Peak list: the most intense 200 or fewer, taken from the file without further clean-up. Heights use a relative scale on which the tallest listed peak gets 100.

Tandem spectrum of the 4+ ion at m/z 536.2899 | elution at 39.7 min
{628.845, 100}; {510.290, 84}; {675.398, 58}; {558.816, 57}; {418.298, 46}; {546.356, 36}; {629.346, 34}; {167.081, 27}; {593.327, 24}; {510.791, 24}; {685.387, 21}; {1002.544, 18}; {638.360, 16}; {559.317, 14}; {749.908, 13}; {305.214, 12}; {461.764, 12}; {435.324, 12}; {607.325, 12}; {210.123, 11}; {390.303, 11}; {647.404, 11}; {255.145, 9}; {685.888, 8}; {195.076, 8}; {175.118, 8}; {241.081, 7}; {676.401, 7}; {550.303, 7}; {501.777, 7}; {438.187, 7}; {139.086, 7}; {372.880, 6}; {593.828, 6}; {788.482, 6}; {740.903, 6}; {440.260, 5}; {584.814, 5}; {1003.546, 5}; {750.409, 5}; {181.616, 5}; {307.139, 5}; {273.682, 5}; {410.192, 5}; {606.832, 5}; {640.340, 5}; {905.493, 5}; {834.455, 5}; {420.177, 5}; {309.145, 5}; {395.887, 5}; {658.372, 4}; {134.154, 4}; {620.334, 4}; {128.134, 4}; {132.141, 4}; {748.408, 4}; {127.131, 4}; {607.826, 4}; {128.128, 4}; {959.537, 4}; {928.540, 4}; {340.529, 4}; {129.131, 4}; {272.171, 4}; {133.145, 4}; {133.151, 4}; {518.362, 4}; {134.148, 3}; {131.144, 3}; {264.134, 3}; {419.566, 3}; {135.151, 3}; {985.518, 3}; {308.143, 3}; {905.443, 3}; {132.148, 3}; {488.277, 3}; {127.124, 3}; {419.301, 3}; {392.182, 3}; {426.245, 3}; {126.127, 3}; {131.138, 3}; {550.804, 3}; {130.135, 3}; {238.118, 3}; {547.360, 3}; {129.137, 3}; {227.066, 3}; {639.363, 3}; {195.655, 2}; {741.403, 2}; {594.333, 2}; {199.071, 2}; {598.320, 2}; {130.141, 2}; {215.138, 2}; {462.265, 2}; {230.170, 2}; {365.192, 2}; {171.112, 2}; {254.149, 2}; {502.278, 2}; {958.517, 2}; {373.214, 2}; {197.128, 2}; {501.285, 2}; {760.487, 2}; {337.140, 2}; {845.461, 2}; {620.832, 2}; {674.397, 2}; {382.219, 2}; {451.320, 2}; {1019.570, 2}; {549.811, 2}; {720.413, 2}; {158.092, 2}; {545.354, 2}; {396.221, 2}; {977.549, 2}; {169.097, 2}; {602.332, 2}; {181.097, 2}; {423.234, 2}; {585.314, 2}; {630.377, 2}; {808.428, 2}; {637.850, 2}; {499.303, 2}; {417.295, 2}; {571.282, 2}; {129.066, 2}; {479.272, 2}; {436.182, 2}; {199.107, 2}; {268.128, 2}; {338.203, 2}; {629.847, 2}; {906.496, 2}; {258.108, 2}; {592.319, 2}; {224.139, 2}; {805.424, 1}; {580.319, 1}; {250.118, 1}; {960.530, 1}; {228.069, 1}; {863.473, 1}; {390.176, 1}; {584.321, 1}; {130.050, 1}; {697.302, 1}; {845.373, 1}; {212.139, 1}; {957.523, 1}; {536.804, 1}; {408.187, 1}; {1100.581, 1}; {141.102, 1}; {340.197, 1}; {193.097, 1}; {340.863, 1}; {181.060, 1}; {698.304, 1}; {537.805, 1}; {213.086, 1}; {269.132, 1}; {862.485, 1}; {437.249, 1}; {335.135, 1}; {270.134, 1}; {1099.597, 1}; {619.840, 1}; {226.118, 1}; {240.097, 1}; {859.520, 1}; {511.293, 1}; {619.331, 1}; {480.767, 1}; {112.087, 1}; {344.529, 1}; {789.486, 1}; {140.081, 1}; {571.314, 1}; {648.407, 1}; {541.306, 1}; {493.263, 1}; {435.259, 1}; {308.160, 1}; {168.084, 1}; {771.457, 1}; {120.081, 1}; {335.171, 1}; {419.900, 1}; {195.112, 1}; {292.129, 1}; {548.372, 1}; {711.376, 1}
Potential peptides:
#1 (+304.21)-LQELAS(+79.97)PPAGRPTPAPR (0.99)
Mods: a TMTpro tag on the N-terminus and phosphorylation on S6; Monoisotopic mass: 2141.1319 Da; Intensity explained: 73%; Bond coverage: 14 of 16; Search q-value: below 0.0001; Precursor neutral mass: 2141.130 Da; Order taken from the database: G10-R11, P14-A15
Interpreted peaks:
imm. R-NH3	112.087
reporter	126.127
reporter	127.124
reporter	127.131
reporter	128.128
reporter	128.134
int(AG)	129.066
reporter	129.131
reporter	129.137
reporter	130.135
reporter	130.141
reporter	131.138
reporter	131.144
reporter	132.141
reporter	132.148
reporter	133.145
reporter	133.151
reporter	134.148
reporter	134.154
reporter	135.151
int(PA-CO)	141.102
y1-NH3	158.092
int(PA)	169.097
int(PT-CO)	171.112
y1	175.118
int(PT-H2O)	181.097
int(PP)	195.112
int(PT)	199.107
int(PAG)	226.118
int(QE-H2O)	240.097
y2-NH3	255.145
int(QE)	258.108
y2	272.171
intact tag	305.214
y10^3+	340.529
y10^3+ iso1	340.863
y11^3+	372.880
y11^3+ iso1	373.214
int(PAGR)	382.219
a1	390.303
b1	418.298
b1 iso1	419.301
y4-NH3	423.234
y8^2+	426.245
y4	440.260
y9^2+	461.764
y9^2+ iso1	462.265
int(PPAGR)	479.272
y10-H2O^2+	501.285
y10-NH3^2+	501.777
y10-NH3^2+ iso1	502.278
y10^2+	510.290
y10^2+ iso1	510.791
y10^2+ iso2	511.293
a2	518.362
y5	541.306
b2	546.356
b2 iso1	547.360
y11-H2O^2+	549.811
y11-NH3^2+	550.303
y11-NH3^2+ iso1	550.804
y11^2+	558.816
y11^2+ iso1	559.317
int(PAGRPT)	580.319
y12-H3PO4^2+	593.327
y12-H3PO4^2+ iso1	593.828
y12-H3PO4^2+ iso2	594.333
y13-H3PO4^2+	628.845
y13-H3PO4^2+ iso1	629.346
y13-H3PO4^2+ iso2	629.847
y6	638.360
y6 iso1	639.363
a3	647.404
a3 iso1	648.407
b3-NH3	658.372
b3	675.398
b3 iso1	676.401
y14-H3PO4^2+	685.387
y14-H3PO4^2+ iso1	685.888
y15-H3PO4^2+	749.908
y15-H3PO4^2+ iso1	750.409
a4	760.487
b4-NH3	771.457
b4	788.482
b4 iso1	789.486
y8-NH3	834.455
b5	859.520
y9-NH3	905.493
y9-NH3 iso1	906.496
b6-H3PO4	928.540
y10-NH3	1002.544
y10-NH3 iso1	1003.546
y10	1019.570
y11-NH3	1099.597

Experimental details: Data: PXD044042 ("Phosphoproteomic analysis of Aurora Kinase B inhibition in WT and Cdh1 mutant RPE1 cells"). The sample comes from Homo sapiens. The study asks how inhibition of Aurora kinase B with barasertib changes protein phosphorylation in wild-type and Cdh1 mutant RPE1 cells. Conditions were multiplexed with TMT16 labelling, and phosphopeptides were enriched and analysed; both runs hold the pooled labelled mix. Conditions of this sample: strain: RPE1; material: cells; tmt mix: wild type and Cdh1 mutant, barasertib and untreated. Proteolytic enzyme: trypsin. The instrument was Orbitrap Eclipse, and the fragmentation method was HCD.